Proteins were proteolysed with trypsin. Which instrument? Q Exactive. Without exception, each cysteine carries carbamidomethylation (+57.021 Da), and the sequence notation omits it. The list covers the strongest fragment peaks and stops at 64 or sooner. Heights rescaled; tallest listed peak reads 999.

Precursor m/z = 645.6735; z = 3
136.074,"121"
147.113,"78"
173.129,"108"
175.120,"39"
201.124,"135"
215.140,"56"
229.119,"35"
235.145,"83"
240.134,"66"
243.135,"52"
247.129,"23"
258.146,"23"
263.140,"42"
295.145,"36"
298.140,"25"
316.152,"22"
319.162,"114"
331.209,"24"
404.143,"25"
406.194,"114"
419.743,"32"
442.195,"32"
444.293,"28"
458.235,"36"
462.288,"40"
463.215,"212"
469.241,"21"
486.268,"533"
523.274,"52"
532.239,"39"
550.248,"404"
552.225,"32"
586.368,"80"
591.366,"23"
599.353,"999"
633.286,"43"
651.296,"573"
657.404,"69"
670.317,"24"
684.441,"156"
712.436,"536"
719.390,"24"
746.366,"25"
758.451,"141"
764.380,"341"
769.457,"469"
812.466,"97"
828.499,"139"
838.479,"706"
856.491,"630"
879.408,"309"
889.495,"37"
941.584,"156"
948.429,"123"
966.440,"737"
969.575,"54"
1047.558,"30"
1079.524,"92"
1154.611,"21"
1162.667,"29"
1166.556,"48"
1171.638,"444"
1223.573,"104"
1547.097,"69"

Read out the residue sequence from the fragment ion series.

The 3+ precursor at m/z 645.6735 corresponds to a neutral mass of 1933.999 Da.

y series, read from the C-terminus, beginning at water plus a proton (19.018):
y1 147.113: +128.095 = K
y3 319.162: +172.049 = a gap that may be D + G (this step gives no order)
y4 406.194: +87.032 = S
y5 463.215: +57.021 = G
y6 550.248: +87.033 = S
y7 651.296: +101.048 = T
y8 764.380: +113.084 = L/I
y9 879.408: +115.028 = D
y10 966.440: +87.032 = S
y11 1079.524: +113.084 = L/I
y12 1166.556: +87.032 = S
y13 1223.573: +57.017 = G
Mass difference, last y ion to MH+: 711.43 = a stretch of undetermined residues

b series read N-terminus first; origin at a proton (1.007):
b 486.268: +485.261 = a stretch of undetermined residues
b 599.353: +113.085 = L/I
b 712.436: +113.083 = L/I
b 769.457: +57.021 = G
b 856.491: +87.034 = S
b 969.575: +113.084 = L/I
b 1171.638: +202.063 = a gap that may be A + M, or D + S (this step gives no order)

That gives [gap 485.261]LLGSLSDLTSGS[gap 172.049]K; these steps do not settle the rest. Each L may be isoleucine.

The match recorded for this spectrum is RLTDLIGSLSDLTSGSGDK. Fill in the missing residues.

RLTD accounts for the 485.261 gap (calc. 485.260).
GD accounts for the 172.049 gap (calc. 172.048).
Peptide mass: 1933.996 Da (calculated).

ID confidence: 0.99
What each peak is: 147.113 -> y1; 173.129 -> internal SL-CO; 201.124 -> internal SL; 215.140 -> internal LT; 229.119 -> internal DL; 240.134 -> internal IGS-H2O; 258.146 -> internal IGS; 298.140 -> internal LSD-H2O; 316.152 -> internal LSD; 319.162 -> y3; 406.194 -> y4; 419.743 -> b8-H2O++; 463.215 -> y5; 469.241 -> b4-NH3; 486.268 -> b4; 532.239 -> y6-H2O; 550.248 -> y6; 599.353 -> b5; 633.286 -> y7-H2O; 651.296 -> y7; 684.441 -> a6; 712.436 -> b6; 746.366 -> y8-H2O; 764.380 -> y8; 769.457 -> b7; 828.499 -> a8; 838.479 -> b8-H2O; 856.491 -> b8; 879.408 -> y9; 941.584 -> a9; 948.429 -> y10-H2O; 966.440 -> y10; 969.575 -> b9; 1079.524 -> y11; 1154.611 -> b11-NH3; 1166.556 -> y12; 1171.638 -> b11; 1223.573 -> y13